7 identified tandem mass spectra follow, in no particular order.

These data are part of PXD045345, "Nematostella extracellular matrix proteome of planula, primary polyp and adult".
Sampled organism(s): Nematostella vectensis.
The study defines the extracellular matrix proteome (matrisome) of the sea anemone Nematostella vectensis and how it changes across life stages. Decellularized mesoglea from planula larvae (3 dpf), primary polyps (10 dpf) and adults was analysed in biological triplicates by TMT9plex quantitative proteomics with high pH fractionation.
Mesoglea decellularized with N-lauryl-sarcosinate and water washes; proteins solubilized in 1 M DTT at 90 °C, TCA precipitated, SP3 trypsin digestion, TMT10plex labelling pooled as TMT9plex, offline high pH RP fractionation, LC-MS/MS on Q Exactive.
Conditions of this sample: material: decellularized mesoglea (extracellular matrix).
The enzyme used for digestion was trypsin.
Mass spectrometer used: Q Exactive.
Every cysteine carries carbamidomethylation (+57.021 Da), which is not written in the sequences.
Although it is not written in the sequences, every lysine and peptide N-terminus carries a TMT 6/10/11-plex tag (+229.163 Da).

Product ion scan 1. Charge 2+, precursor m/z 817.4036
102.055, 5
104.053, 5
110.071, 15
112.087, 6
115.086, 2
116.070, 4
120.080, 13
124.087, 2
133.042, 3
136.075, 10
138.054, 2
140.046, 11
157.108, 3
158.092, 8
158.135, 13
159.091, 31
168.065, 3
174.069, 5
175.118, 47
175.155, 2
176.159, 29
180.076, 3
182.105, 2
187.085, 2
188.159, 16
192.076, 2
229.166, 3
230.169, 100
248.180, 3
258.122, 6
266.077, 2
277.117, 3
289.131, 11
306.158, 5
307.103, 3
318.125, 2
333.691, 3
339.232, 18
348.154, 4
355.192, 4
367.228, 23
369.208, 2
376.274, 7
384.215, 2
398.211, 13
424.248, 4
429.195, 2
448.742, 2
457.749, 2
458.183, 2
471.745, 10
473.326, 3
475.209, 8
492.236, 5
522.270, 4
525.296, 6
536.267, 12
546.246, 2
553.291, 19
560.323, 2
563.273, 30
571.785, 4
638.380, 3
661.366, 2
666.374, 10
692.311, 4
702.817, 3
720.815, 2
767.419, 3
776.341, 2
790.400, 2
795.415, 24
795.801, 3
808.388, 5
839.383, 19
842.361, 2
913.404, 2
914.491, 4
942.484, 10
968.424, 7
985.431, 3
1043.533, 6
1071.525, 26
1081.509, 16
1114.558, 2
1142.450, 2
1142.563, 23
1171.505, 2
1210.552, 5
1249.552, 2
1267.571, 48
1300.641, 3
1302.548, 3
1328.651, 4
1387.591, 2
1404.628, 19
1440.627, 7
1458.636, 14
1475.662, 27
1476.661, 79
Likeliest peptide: HGELEFEAWMR (confidence 99%)
Annotation: imm(E) at 102.055, imm(M) at 104.053, imm(H) at 110.071, imm(R-NH3) at 112.087, imm(F) at 120.080, y1-H2O at 157.108, y1-NH3 at 158.092, imm(W) at 159.091, y1 at 175.118, tag ion at 230.169, internal AW at 258.122, internal EF at 277.117, y2-NH3 at 289.131, y2 at 306.158, internal WM at 318.125, a1 at 339.232, internal FEA at 348.154, b1 at 367.228, b5 2+ at 398.211, b2 at 424.248, internal GELE at 429.195, b6 2+ at 471.745, y3-NH3 at 475.209, y3 at 492.236, a3 at 525.296, b7 2+ at 536.267, y4-NH3 at 546.246, b3 at 553.291, y4 at 563.273, b8 2+ at 571.785, a4 at 638.380, b4 at 666.374, y5 at 692.311, a5 at 767.419, b5 at 795.415, parent-H2O 2+ at 808.388, y6 at 839.383, a6 at 914.491, b6 at 942.484, y7 at 968.424, a7 at 1043.533, b7 at 1071.525, y8 at 1081.509, b8 at 1142.563, y9 at 1210.552, y10-H2O at 1249.552, y10 at 1267.571, a9 at 1300.641, b9 at 1328.651

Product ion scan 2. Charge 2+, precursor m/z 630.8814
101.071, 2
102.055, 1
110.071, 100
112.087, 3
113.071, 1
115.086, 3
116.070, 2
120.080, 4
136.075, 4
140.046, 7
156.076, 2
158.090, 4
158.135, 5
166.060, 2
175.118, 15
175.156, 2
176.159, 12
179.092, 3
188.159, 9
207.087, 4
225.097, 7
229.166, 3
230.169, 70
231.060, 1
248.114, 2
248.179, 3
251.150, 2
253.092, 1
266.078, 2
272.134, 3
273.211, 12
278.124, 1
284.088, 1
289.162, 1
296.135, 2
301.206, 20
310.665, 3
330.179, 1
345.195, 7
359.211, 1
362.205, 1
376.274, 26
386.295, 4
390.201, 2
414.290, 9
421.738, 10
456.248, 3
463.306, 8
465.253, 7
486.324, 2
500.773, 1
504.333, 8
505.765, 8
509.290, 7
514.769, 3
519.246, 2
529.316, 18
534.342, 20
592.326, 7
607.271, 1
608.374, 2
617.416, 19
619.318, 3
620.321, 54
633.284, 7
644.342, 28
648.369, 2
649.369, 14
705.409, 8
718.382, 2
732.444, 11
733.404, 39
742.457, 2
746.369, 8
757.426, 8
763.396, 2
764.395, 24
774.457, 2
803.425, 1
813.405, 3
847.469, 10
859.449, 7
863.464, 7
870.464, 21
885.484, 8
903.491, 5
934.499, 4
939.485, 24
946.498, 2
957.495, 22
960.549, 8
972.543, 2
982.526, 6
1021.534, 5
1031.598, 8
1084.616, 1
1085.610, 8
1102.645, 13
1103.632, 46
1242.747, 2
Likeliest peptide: AIDDLQK (confidence 99%)
Annotation: imm(Q) at 101.071, tag ion at 230.169, a1 at 273.211, b1 at 301.206, y1 at 376.274, a2 at 386.295, b2 at 414.290, y2-H2O at 486.324, y2 at 504.333, b3 at 529.316, y3 at 617.416, b4 at 644.342, y4 at 732.444, b5 at 757.426, y5 at 847.469, b6 at 885.484, y6 at 960.549

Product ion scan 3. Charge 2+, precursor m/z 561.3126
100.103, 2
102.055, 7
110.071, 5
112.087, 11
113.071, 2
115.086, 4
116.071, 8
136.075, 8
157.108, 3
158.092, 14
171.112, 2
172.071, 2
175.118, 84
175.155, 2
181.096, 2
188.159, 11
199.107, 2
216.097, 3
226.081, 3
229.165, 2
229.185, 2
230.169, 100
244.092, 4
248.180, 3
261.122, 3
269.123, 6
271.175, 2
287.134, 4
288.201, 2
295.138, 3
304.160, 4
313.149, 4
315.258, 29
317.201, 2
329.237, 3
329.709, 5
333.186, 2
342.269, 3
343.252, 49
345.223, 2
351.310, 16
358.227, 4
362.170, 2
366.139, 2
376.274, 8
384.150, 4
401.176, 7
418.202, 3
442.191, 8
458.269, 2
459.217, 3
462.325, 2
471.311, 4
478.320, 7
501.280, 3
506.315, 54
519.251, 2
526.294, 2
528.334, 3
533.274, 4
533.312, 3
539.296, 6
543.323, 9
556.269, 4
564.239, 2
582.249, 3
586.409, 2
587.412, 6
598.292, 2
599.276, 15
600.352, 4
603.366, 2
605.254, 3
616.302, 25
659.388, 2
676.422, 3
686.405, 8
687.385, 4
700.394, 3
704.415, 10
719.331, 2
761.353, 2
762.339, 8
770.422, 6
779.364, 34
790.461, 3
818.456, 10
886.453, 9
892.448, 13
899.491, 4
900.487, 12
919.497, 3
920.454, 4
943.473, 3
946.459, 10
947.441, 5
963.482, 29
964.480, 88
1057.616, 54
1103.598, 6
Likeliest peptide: IYPTNER (confidence 99%)
Annotation: imm(E) at 102.055, imm(R-NH3) at 112.087, imm(Y) at 136.075, y1-H2O at 157.108, y1-NH3 at 158.092, y1 at 175.118, tag ion at 230.169, y2-NH3 at 287.134, internal PTN-H2O at 295.138, y2 at 304.160, internal PTN at 313.149, a1 at 315.258, b1 at 343.252, internal YPT at 362.170, y3-NH3 at 401.176, y3 at 418.202, internal PTNE at 442.191, a2 at 478.320, b2 at 506.315, y4 at 519.251, y5-H2O at 598.292, y5-NH3 at 599.276, b3 at 603.366, y5 at 616.302, a4 at 676.422, b4-H2O at 686.405, b4 at 704.415, y6-H2O at 761.353, y6-NH3 at 762.339, y6 at 779.364, a5 at 790.461, b5 at 818.456

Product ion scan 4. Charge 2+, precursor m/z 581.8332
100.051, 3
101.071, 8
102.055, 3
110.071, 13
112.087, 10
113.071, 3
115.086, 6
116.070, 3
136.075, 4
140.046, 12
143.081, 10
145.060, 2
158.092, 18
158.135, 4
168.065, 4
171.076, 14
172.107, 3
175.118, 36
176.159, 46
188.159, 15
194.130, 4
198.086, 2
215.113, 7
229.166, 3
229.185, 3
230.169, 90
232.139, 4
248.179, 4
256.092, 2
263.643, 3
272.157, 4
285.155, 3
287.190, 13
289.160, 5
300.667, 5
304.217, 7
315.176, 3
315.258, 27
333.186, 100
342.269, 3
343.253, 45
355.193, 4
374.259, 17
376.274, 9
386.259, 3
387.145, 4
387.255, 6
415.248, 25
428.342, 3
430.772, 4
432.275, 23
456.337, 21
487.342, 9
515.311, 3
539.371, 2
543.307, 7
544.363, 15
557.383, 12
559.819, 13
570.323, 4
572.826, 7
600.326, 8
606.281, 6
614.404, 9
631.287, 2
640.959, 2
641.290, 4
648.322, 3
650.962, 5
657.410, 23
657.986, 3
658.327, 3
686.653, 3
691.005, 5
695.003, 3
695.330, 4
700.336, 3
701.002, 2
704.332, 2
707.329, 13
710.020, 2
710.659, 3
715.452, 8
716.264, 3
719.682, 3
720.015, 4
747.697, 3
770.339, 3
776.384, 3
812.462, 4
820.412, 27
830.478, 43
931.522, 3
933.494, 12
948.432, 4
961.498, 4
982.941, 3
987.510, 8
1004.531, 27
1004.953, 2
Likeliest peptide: IITGTDTGR (confidence 99%)
Annotation: imm(R-NH3) at 112.087, y1-NH3 at 158.092, y1 at 175.118, y2-NH3 at 215.113, tag ion at 230.169, y2 at 232.139, internal ITG at 272.157, y3-H2O at 315.176, a1 at 315.258, y3 at 333.186, b1 at 343.253, a2 at 428.342, b2 at 456.337, b3-H2O at 539.371, b3 at 557.383, parent-H2O 2+ at 572.826, y6 at 606.281, b4 at 614.404, y7 at 707.329, b5 at 715.452, b6-H2O at 812.462, y8 at 820.412, b6 at 830.478, b7 at 931.522

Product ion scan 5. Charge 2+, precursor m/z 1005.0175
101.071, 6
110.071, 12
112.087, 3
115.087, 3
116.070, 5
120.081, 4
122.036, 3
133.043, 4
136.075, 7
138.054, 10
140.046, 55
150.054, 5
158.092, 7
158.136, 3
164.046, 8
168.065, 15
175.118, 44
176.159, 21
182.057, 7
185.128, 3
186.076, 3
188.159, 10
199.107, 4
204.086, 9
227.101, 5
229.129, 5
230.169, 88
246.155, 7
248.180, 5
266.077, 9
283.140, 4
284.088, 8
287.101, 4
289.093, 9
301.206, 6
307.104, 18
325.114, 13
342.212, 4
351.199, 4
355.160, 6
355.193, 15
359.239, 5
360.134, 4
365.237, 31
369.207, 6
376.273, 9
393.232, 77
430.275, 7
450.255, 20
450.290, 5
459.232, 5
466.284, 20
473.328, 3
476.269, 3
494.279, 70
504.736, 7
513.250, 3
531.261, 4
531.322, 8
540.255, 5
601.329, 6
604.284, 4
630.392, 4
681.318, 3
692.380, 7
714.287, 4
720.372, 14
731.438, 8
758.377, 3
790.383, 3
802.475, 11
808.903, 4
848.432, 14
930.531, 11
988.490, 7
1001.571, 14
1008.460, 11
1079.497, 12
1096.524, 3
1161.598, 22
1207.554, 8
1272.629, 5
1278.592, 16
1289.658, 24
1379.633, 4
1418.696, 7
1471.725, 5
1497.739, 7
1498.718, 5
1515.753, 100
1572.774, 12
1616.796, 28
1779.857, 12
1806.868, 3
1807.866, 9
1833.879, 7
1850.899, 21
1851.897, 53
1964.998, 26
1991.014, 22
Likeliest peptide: YTPEQCAQATVTALAR (confidence 99%)
Annotation: imm(Q) at 101.071, imm(R-NH3) at 112.087, imm(C(cam)) at 133.043, imm(Y) at 136.075, y1-NH3 at 158.092, y1 at 175.118, internal AL at 185.128, internal TP at 199.107, internal PE at 227.101, y2-NH3 at 229.129, tag ion at 230.169, y2 at 246.155, internal QC at 289.093, y3-NH3 at 342.212, internal PEQ at 355.160, y3 at 359.239, internal QCA at 360.134, a1 at 365.237, b1 at 393.232, y4 at 430.275, a2 at 466.284, b2-H2O at 476.269, b2 at 494.279, y5 at 531.322, y6 at 630.392, a4 at 692.380, internal PEQCAQ at 714.287, b4 at 720.372, y7 at 731.438, y14 2+ at 758.377, y8 at 802.475, y15 2+ at 808.903, b5 at 848.432, y9 at 930.531, y10 at 1001.571, b6 at 1008.460, b7 at 1079.497, y11 at 1161.598, b8 at 1207.554, y12-NH3 at 1272.629, b9 at 1278.592, y12 at 1289.658, b10 at 1379.633, y13 at 1418.696, y14-H2O at 1497.739, y14-NH3 at 1498.718, y14 at 1515.753, y15 at 1616.796

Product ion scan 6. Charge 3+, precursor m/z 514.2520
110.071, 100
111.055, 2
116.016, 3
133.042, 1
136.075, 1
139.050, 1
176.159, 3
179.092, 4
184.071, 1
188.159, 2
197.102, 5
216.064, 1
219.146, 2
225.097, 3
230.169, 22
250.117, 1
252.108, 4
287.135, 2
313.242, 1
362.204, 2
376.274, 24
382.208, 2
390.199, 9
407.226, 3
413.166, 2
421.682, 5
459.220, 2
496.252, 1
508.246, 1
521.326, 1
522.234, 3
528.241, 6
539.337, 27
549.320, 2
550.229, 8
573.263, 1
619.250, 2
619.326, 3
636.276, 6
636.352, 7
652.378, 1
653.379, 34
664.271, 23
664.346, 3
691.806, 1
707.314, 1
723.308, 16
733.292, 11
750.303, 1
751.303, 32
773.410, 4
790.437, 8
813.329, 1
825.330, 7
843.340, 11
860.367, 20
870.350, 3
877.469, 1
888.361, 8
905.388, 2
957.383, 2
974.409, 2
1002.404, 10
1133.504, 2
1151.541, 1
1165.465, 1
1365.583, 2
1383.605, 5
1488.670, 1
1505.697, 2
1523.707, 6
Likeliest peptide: CCNSHNYK (confidence 99%)
Annotation: imm(H) at 110.071, imm(C(cam)) at 133.042, imm(Y) at 136.075, internal SH-CO at 197.102, internal SH at 225.097, tag ion at 230.169, internal HN at 252.108, a1 at 362.204, y1 at 376.274, b1 at 390.199, parent-H2O 3+ at 508.246, y2-H2O at 521.326, a2 at 522.234, y2 at 539.337, b2 at 550.229, a3 at 636.276, y3-NH3 at 636.352, y3 at 653.379, b3 at 664.271, a4 at 723.308, b4-H2O at 733.292, b4 at 751.303, y4-NH3 at 773.410, y4 at 790.437, a5 at 860.367, b5-H2O at 870.350, y5 at 877.469, b5 at 888.361, a6 at 974.409, b6 at 1002.404, y7 at 1151.541, b7 at 1165.465

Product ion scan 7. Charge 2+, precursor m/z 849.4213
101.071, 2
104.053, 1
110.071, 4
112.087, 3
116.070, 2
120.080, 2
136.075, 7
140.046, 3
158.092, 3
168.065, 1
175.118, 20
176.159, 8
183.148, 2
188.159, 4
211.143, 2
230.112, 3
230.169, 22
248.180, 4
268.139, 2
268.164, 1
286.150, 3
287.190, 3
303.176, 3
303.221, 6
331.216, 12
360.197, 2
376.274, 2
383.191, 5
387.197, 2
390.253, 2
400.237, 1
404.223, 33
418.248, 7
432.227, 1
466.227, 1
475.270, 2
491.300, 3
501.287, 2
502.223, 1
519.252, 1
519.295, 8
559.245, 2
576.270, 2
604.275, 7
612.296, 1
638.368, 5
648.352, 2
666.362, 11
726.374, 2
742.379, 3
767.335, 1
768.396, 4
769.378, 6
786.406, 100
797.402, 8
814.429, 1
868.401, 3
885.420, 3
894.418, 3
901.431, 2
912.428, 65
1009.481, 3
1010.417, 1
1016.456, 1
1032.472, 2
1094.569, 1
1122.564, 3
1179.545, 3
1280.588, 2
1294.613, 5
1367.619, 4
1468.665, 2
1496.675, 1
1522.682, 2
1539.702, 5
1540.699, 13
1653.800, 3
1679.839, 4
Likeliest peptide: TSTFMDPLGDTQR (confidence 99%)
Annotation: imm(Q) at 101.071, imm(M) at 104.053, imm(R-NH3) at 112.087, imm(F) at 120.080, y1-NH3 at 158.092, y1 at 175.118, internal PL-CO at 183.148, internal PL at 211.143, internal TQ at 230.112, tag ion at 230.169, internal PLG at 268.164, y2-NH3 at 286.150, y2 at 303.176, a1 at 303.221, b1 at 331.216, internal DPLG at 383.191, y3-NH3 at 387.197, a2 at 390.253, b2-H2O at 400.237, y3 at 404.223, b2 at 418.248, a3 at 491.300, b3-H2O at 501.287, y4-NH3 at 502.223, y4 at 519.252, b3 at 519.295, y5-NH3 at 559.245, y5 at 576.270, internal PLGDTQ at 612.296, a4 at 638.368, b4-H2O at 648.352, b4 at 666.362, y7-H2O at 768.396, y7-NH3 at 769.378, y7 at 786.406, b5 at 797.402, b6-H2O at 894.418, y8 at 901.431, b6 at 912.428, b7 at 1009.481, y9 at 1032.472, a8 at 1094.569, b8 at 1122.564, y10 at 1179.545, y11 at 1280.588, b10 at 1294.613, y12 at 1367.619